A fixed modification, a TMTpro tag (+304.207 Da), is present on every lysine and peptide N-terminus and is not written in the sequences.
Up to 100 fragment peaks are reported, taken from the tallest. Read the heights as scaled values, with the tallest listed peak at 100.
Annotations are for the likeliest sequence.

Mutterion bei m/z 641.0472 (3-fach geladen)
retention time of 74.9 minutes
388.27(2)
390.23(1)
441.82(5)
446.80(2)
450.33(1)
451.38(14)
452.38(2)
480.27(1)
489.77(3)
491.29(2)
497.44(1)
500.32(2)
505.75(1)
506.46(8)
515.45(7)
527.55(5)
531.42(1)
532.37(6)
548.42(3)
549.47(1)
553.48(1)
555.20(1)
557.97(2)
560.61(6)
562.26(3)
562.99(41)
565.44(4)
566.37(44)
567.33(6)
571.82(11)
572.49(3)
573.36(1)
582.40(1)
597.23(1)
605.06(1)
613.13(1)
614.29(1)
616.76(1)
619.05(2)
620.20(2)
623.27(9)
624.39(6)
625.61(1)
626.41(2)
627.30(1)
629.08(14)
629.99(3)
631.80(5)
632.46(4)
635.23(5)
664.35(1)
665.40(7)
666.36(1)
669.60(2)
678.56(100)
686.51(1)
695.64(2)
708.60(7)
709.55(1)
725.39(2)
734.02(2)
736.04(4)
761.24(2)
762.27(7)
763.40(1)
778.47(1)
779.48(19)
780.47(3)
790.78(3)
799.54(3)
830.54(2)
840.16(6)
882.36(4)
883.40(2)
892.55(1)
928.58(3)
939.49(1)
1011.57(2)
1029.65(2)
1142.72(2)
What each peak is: 451.38 is y1 +K, 566.37 is y2 +D, 665.40 is y3 +V, 779.48 is y4 +N, 446.80 is y5++ +I, 532.37 is b2 +NI, 799.54 is b5 +PGI, 928.58 is b6 +E, 1029.65 is b7 +T, 1142.72 is b8 +I, 571.82 is b8++, 629.08 is b9++ +N, 678.56 is b10++ +V, 736.04 is b11++ +D, 548.42 is y2-H2O, 506.46 is b7-H2O++, 562.99 is b8-H2O++, 452.38 is y1 13C, 549.47 is y2-H2O 13C, 567.33 is y2 13C, 666.36 is y3 13C, 780.47 is y4 13C
Possible identities: {"NIPGIETINVDK": "99%"}
Molecular formula: C73[13C]14H147N17[15N]4O26; Error: +1.1 ppm; Explained intensity: 67%; Bonds covered: 8 of 11; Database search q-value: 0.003; From protein: Large ribosomal subunit protein uL4 (RpL4, P09180); Taxon: Drosophila melanogaster; Measured neutral mass: 1920.120 Da; Order taken from the database: N1-I2, P3-I5

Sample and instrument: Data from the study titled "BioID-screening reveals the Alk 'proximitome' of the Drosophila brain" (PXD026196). Sample source (organism): Drosophila melanogaster. The peptides come from proteins digested with trypsin. Instrument: Orbitrap Fusion Lumos; fragmentation: CID. Fragment masses are of low resolution, good to about 0.5 m/z.